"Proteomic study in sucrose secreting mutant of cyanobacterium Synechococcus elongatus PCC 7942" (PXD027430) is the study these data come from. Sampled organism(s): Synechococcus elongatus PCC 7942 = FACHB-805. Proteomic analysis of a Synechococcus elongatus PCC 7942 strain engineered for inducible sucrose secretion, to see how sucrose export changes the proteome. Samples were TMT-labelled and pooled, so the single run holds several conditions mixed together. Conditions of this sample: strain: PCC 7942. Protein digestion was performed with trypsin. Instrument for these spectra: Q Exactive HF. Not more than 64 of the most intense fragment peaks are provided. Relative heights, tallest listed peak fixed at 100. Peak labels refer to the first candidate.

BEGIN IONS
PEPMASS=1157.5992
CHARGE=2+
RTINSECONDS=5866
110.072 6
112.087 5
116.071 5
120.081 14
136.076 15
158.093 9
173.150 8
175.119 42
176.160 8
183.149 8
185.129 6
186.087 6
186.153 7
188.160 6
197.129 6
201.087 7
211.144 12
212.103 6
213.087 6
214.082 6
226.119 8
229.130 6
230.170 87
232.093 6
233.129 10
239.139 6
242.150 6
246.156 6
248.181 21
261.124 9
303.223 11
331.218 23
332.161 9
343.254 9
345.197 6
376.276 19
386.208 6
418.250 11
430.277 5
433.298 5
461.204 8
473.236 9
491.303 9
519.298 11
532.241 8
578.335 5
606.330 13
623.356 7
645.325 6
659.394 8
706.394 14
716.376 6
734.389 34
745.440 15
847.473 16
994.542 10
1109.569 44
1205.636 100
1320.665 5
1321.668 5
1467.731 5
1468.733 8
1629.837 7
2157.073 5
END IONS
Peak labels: imm R-NH3 at 112.087; imm F at 120.081; imm Y at 136.076; y1-NH3 at 158.093; y1 at 175.119; int(AL) at 185.129; int(AE) at 201.087; int(DP) at 213.087; y2-NH3 at 229.130; intact tag at 230.170; int(PY-CO) at 233.129; int(QL) at 242.150; y2 at 246.156; int(PY) at 261.124; a1 at 303.223; b1 at 331.218; int(PYA) at 332.161; b2 at 418.250; y4 at 430.277; int(PYAE) at 461.204; int(LFDP) at 473.236; a3 at 491.303; b3 at 519.298; int(PYAEA) at 532.241; a4 at 578.335; b4 at 606.330; int(PYAEAL) at 645.325; a5 at 706.394; b5-H2O at 716.376; b5 at 734.389; y7 at 745.440; b6 at 847.473; b7 at 994.542; b8 at 1109.569; y11 at 1205.636; y12 at 1320.665; y12 isotope at 1321.668; y13 at 1467.731; y13 isotope at 1468.733
Proposed sequence: [TMT6plex]-TSTSQLFDPYAEALMAIAR
Confidence: 0.99
Elemental formula: C100[13C]4H165N24[15N]O32S
Theoretical neutral mass: 2313.1878 Da
Precursor mass error: -1.7 ppm
Taxon: Synechococcus elongatus